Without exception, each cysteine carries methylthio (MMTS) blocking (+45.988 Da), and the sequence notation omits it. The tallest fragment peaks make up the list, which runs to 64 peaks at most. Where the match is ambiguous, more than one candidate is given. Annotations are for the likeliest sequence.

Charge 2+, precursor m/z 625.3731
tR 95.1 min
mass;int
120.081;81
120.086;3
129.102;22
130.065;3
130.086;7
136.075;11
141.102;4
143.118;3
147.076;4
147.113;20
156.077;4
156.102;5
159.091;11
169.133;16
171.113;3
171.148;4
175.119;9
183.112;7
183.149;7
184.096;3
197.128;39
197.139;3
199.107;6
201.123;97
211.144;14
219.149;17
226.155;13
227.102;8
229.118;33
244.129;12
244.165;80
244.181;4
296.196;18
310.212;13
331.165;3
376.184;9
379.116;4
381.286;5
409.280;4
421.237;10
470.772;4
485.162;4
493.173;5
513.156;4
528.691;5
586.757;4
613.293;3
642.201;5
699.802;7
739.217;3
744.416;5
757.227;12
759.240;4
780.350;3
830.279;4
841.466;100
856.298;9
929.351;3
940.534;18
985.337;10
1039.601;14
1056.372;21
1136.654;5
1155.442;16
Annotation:
  159.091 immonium W
  175.119 y1
  183.149 a2
  211.144 b2
  296.196 internal-PVV
  310.212 b3
  381.286 a4
  409.280 b4
  421.237 y7²⁺
  470.772 y8²⁺
  744.416 y6
  841.466 y7
  940.534 y8
  1039.601 y9
  1136.654 y10
Hits:
1. IPVVPGNVWIR, confident
Modifications: none | Chemical formula: C60H96N16O13 | Monoisotopic mass: 1248.7343 Da | Matched intensity: 27% | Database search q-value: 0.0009

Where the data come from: The sample comes from Marchantia polymorpha. Peptides were generated by digestion with trypsin. Mass spectrometer Orbitrap Exploris 480, fragmentation HCD.